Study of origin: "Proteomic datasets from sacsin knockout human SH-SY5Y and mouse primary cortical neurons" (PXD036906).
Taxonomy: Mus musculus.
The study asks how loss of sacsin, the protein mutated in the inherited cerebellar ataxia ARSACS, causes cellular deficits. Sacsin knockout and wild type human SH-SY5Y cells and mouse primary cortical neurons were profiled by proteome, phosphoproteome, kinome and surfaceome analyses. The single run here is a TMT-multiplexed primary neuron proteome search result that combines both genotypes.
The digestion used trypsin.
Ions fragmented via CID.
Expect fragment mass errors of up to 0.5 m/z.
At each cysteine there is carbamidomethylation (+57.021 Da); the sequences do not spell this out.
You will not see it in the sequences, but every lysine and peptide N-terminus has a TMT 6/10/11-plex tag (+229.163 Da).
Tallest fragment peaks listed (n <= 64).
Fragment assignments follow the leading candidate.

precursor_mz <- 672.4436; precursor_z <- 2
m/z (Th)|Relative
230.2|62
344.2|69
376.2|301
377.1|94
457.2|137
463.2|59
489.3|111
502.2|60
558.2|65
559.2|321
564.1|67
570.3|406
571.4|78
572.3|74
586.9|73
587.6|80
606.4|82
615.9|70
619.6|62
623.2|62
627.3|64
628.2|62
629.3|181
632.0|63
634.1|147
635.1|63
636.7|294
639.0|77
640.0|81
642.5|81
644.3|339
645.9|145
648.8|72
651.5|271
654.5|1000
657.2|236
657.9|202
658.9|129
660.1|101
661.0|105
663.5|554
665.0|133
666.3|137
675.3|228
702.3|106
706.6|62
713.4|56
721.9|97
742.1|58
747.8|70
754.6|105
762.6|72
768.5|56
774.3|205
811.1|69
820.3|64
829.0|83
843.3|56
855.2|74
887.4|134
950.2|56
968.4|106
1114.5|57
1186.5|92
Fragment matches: 344.2 is b1; 376.2 is y1; 377.1 is y1 13C; 457.2 is b2; 489.3 is y2; 570.3 is b3; 571.4 is b3 13C; 651.5 is b4-H2O; 657.2 is y3-H2O; 663.5 is p-H2O++; 675.3 is y3; 774.3 is y4; 887.4 is y5; 968.4 is b6
Interpretation: NLLVWIK [98%]
Matched intensity: 33%
Organism: Mus musculus
Neutral mass: 1342.873 Da
Residues the ladder does not order: none